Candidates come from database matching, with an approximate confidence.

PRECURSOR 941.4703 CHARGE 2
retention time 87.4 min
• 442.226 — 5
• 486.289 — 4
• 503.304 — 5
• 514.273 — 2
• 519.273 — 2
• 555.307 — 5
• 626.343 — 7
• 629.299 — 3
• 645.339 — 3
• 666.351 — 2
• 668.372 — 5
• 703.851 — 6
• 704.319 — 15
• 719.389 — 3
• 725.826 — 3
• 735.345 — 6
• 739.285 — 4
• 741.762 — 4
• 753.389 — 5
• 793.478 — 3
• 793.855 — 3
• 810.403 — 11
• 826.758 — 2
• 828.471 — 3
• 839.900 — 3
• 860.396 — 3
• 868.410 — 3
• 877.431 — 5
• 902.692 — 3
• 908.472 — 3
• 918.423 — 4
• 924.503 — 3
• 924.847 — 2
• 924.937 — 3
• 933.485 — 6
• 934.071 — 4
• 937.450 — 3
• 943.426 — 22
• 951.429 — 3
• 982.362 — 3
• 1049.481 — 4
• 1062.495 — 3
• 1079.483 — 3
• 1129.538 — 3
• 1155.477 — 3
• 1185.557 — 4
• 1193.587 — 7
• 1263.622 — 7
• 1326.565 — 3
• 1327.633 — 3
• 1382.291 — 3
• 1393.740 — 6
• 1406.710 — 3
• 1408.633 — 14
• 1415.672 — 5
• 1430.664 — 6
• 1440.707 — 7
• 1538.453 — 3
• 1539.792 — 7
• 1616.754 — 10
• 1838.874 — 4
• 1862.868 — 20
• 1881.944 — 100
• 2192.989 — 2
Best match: EGGVVIAADM(ox)LGSYGSLAR
Match confidence: 90%
Also possible: n/a
PTMs: oxidation on M10
Calculated monoisotopic mass: 1880.9302 Da
Precursor mass error: -2.2 ppm
Protein: Proteasome subunit beta type-4 (PSMB4, P28070)
Protein positions: 62-80
Protein's organism: Homo sapiens
Neutral mass: 1880.926 Da
Ion assignments: 442.23 b5, 555.31 b6, 626.34 b7, 666.35 y6, 753.39 y7, 810.40 y8, 1129.54 b12, 1185.56 y11, 1263.62 y13-CH4SO, 1327.63 y13, 1440.71 y14, 1539.79 y15

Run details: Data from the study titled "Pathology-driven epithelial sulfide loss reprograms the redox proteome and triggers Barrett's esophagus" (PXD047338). Sample source (organism): Homo sapiens. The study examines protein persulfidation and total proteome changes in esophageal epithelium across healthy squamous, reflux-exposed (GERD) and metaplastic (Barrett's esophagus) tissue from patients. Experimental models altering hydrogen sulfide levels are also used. The sample: material: esophageal biopsy. Protein cleavage by trypsin. The instrument used was timsTOF Pro 2.